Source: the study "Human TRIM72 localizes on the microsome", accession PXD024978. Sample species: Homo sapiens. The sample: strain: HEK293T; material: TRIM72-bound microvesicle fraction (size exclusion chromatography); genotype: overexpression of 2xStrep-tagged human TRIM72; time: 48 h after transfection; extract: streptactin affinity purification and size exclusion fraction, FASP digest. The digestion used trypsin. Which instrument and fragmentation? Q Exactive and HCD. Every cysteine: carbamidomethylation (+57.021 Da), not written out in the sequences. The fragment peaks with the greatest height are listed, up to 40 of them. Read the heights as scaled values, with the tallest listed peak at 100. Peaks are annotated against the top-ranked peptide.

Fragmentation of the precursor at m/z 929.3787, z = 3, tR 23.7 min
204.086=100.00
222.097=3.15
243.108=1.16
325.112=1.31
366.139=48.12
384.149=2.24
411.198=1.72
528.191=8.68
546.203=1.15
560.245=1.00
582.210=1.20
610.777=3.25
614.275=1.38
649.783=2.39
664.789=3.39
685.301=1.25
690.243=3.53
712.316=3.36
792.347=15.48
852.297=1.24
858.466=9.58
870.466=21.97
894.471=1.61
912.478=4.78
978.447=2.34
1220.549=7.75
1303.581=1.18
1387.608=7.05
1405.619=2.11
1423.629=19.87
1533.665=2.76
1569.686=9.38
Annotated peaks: {"y4": 582.210, "y6": 792.347, "y8": 978.447, "b2": 243.108, "b4-H2O": 411.198, "oxonium HexNAc": 204.086, "oxonium HexHexNAc": 366.139, "oxonium Hex2HexNAc": 528.191, "Y0++": 610.777, "Y1++": 712.316, "Y0": 1220.549, "Y1": 1423.629, "Y1+Fuc": 1569.686}
Sequence: N[Glycan:HexNAc3Hex5Fuc1]QSVPLSCCR
Probability: 0.90
Other candidates: none
Modifications: an N-glycan of composition HexNAc3Hex5Fuc1 on N1 | Precursor error: +3.7 ppm | Protein: Tetraspanin-3 (TSPAN3, O60637) | Position in protein: 167-176 | Taxon: Homo sapiens | Neutral mass: 2785.114 Da | Residues the ladder does not order: N1-Q2, S3-V4, P5-L6, S7-R10